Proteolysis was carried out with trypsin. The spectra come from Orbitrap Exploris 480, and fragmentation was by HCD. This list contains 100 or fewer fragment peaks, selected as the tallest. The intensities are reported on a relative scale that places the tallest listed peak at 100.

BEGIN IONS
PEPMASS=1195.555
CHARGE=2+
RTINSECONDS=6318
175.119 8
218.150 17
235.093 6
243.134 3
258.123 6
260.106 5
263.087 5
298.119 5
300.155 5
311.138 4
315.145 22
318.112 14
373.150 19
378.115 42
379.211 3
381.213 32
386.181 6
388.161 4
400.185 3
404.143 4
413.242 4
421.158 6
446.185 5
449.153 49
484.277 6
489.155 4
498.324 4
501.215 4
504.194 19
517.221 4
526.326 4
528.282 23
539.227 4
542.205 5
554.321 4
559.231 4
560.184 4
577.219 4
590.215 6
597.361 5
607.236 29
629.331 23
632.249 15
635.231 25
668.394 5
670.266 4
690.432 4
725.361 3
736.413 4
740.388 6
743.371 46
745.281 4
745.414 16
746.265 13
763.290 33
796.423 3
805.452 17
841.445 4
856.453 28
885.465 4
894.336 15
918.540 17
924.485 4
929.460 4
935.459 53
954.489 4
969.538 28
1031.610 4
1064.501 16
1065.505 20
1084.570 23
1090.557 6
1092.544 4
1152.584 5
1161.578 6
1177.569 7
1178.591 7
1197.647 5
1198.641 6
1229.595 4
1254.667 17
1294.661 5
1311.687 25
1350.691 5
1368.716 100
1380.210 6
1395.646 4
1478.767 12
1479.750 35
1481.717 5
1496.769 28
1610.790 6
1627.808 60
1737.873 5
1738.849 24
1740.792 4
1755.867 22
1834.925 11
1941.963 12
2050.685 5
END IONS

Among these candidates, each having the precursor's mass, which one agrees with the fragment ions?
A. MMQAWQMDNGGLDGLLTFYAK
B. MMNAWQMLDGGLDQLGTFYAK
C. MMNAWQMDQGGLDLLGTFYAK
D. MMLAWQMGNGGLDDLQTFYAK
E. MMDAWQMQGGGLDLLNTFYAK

Best fit: E
Totals of matched b and y ions: 9 for A, 6 for B, 8 for C, 6 for D and 23 for E.

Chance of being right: 99%
Annotated peaks:
1368.716: y13
1627.808: y15
449.153: b4
743.371: y6
378.115: b3
1479.750: y14-NH3
763.290: b6
381.213: y3
607.236: a5
1496.769: y14
856.453: y7
969.538: y8
635.231: b5
1311.687: y12
1738.849: y16-NH3
629.331: y5
528.282: y4
1084.570: y9
315.145: internal-WQ
1755.867: y16
373.150: internal-DAW
504.194: internal-MDAW
218.150: y2
1254.667: y11
1064.501: y19++
894.336: b7
318.112: internal-MDA
746.265: b6-NH3
1941.963: y17
1478.767: y14-H2O
421.158: a4
386.181: internal-AWQ
1198.641: y10 isotope
235.093: a2
1610.790: y15-NH3
258.123: internal-AW
1294.661: y12-NH3
1737.873: y16-H2O
1197.647: y10
260.106: internal-QM
263.087: b2
446.185: internal-WQM
1350.691: y13-H2O
745.281: b6-H2O
517.221: internal-AWQM
311.138: internal-FY
388.161: internal-QMQ
725.361: y6-H2O